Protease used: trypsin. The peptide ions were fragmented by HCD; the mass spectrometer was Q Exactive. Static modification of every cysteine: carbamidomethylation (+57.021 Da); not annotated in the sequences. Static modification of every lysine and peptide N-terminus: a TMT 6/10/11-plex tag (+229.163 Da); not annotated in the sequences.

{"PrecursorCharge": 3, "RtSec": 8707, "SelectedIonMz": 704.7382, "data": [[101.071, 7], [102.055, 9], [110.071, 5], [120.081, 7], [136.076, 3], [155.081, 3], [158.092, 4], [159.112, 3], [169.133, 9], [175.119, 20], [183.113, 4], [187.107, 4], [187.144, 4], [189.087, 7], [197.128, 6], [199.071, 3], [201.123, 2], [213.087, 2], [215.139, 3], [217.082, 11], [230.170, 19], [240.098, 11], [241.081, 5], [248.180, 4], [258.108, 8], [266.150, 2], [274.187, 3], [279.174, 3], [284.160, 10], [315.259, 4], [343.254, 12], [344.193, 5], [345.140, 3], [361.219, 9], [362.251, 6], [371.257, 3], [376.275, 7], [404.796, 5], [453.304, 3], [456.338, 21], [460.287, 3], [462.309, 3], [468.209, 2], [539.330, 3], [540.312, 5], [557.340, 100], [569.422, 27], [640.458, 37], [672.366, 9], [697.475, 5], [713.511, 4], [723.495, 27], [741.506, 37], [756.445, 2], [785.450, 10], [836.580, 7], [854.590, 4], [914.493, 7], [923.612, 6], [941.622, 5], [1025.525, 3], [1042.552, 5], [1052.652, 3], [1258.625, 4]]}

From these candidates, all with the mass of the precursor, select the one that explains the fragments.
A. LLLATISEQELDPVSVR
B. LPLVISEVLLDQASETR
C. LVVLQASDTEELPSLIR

Selected: A, LLLATISEQELDPVSVR. Matched fragment ions of the b and y series: 18 for A, 2 for B and 2 for C.

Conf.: near certain
Assignments: 557.340 is y5, 741.506 is b5, 640.458 is b4, 723.495 is b5-H2O, 569.422 is b3, 456.338 is b2, 175.119 is y1, 230.170 is intact tag, 343.254 is b1, 217.082 is internal-SE, 240.098 is internal-EQ-H2O, 284.160 is internal-PVS, 785.450 is y7, 672.366 is y6, 169.133 is internal-PV-CO, 361.219 is y3, 102.055 is immonium E, 258.108 is internal-EQ, 189.087 is internal-SE-CO, 101.071 is immonium Q, 836.580 is b6-H2O, 914.493 is y8, 197.128 is internal-PV, 923.612 is b7-H2O, 540.312 is y5-NH3, 941.622 is b7, 344.193 is y3-NH3, 1042.552 is y9, 854.590 is b6, 315.259 is a1, 158.092 is y1-NH3, 1258.625 is y11, 187.107 is internal-VS, 187.144 is internal-TI-CO, 183.113 is internal-IS-H2O, 713.511 is a5, 274.187 is y2, 345.140 is internal-SEQ, 539.330 is y5-H2O, 199.071 is internal-SE-H2O, 1025.525 is y9-NH3, 279.174 is y5++, 1052.652 is b8-H2O, 215.139 is internal-TI, 159.112 is internal-VS-CO, 460.287 is y4, 213.087 is internal-DP, 266.150 is internal-PVS-H2O, 201.123 is internal-IS